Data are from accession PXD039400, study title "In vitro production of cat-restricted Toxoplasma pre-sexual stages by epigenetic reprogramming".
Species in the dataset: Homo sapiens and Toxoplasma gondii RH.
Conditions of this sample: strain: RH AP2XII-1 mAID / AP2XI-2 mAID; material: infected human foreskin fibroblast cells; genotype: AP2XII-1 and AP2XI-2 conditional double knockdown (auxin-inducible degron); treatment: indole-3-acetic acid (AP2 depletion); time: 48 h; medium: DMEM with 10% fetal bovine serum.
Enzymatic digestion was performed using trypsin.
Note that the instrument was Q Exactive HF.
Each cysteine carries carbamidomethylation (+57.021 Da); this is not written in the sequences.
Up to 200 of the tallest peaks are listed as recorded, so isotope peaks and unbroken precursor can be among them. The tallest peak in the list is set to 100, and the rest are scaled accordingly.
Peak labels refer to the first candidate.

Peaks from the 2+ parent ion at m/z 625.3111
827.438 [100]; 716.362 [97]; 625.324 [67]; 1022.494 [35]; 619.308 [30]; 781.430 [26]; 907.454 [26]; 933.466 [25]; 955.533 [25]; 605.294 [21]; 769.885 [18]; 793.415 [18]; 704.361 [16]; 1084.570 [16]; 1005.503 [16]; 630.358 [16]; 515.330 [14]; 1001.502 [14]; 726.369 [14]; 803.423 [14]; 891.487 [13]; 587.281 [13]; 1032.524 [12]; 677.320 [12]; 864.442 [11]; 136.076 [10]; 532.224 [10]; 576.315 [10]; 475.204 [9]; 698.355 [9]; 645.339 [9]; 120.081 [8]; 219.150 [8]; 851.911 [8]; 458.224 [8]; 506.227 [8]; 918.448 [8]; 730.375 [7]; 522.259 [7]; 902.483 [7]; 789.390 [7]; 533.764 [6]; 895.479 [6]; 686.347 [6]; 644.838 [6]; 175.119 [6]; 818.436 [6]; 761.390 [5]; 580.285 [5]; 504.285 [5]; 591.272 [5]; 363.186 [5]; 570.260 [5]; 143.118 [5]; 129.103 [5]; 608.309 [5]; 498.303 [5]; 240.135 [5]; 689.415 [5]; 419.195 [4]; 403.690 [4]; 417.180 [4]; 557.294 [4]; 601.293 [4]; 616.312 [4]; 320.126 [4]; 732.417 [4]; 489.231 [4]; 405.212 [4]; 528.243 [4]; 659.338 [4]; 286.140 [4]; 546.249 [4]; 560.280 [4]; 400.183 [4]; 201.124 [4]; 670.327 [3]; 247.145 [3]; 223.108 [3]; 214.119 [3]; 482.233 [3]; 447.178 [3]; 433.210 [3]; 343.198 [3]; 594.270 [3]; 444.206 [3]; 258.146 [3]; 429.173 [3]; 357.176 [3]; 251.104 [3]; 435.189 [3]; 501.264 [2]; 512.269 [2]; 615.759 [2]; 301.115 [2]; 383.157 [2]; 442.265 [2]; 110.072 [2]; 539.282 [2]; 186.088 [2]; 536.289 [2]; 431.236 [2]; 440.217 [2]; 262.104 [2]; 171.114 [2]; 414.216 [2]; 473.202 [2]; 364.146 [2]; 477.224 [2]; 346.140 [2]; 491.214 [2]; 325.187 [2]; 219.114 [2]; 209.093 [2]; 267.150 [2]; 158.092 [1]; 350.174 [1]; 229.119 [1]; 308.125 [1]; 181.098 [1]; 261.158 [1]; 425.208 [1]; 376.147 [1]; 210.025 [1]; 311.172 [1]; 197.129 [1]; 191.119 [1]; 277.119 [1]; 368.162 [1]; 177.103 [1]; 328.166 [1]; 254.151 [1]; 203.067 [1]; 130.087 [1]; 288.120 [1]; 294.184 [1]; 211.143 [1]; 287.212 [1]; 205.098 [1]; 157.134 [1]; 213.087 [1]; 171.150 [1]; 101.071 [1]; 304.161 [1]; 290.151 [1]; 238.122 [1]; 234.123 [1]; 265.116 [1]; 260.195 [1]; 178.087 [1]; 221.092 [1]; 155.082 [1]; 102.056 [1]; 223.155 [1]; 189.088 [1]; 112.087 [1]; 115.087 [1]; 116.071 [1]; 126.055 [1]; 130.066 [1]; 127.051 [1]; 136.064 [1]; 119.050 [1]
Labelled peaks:
m/z 262.104: y3 +DGA
m/z 447.178: y5 +NA
m/z 546.249: y6 +V
m/z 716.362: y8 +AV
m/z 247.145: b2 +VF
m/z 605.294: b6
m/z 704.361: b7 +V
m/z 803.423: b8 +V
m/z 429.173: y5-H2O
m/z 528.243: y6-H2O
m/z 698.355: y8-H2O
m/z 587.281: b6-H2O
m/z 686.347: b7-H2O
m/z 219.150: a2
m/z 616.312: precursor-H2O^2+
m/z 288.120: int(DTA)
m/z 301.115: int(NAD)
m/z 343.198: int(TAAV)
m/z 400.183: int(VNAD)
m/z 435.189: int(FDTA)
m/z 120.081: immonium F
Sequences that fit:
1) VFDTAAVVNADGA	good
Formula: C54H84N14O20
Calculated mass: 1248.5986 Da
Bonds covered: 6 of 12
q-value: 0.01
Precursor neutral mass: 1248.608 Da
Order not shown by the fragments: V1-F2, D3-A5, N9-A10, D11-A13